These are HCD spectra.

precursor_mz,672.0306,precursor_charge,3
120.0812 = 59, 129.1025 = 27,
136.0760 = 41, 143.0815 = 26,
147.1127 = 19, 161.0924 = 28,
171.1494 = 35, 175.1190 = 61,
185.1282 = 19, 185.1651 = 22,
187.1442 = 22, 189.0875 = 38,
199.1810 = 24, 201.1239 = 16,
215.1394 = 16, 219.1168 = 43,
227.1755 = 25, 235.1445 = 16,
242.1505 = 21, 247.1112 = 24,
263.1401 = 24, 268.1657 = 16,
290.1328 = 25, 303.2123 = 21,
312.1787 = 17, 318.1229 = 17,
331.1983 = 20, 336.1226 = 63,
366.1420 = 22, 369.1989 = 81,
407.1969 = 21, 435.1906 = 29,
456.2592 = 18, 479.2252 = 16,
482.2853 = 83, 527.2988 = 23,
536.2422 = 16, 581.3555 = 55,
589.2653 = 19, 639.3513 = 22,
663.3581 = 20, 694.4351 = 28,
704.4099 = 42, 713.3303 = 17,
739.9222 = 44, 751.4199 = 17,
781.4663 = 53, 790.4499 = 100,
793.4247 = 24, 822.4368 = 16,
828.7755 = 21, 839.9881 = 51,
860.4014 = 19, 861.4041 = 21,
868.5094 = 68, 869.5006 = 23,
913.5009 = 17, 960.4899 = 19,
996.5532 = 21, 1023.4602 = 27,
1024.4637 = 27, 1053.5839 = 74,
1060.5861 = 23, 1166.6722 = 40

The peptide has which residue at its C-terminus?
R, arginine.

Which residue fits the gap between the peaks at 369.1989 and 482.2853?
The residue mass of leucine or isoleucine (L/I) is 113.0841, which matches the gap of 113.0864.

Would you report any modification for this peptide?
Yes, modified as follows: oxidation on M3.

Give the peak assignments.
y1 = 175.12, y2 = 312.18, y3 = 369.20, y4 = 482.29, y5 = 581.36, y6 = 694.44, y7 = 781.47, y8 = 868.51, y9 = 996.55, y10 = 1053.58, y10^2 = 527.30, y11 = 1166.67, y13^2 = 704.41, y14^2 = 739.92, y15^2 = 790.45, y16^2 = 839.99, y17^2 = 913.50, b2 = 189.09, b3 = 336.12, b4 = 435.19, b5 = 536.24, y12-NH3^2 = 639.35, b6-H2O = 589.27, a2 = 161.09, a4 = 407.20, internal AL = 185.13, internal VT = 201.12, internal M[+15.9949]V-CO = 219.12, internal LQ = 242.15, internal M[+15.9949]V = 247.11

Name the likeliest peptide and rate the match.
TSM[+15.9949]VTALQLGQSSLVLGHR
Estimated probability: 0.99
Next best: none found

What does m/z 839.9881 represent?
m/z 839.9881 represents y16^2, namely the last 16 residues (VTALQLGQSSLVLGHR), charge 2+.

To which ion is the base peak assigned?
The ion observed at m/z 790.4499 is y15^2. It represents the last 15 residues (TALQLGQSSLVLGHR), charge 2+.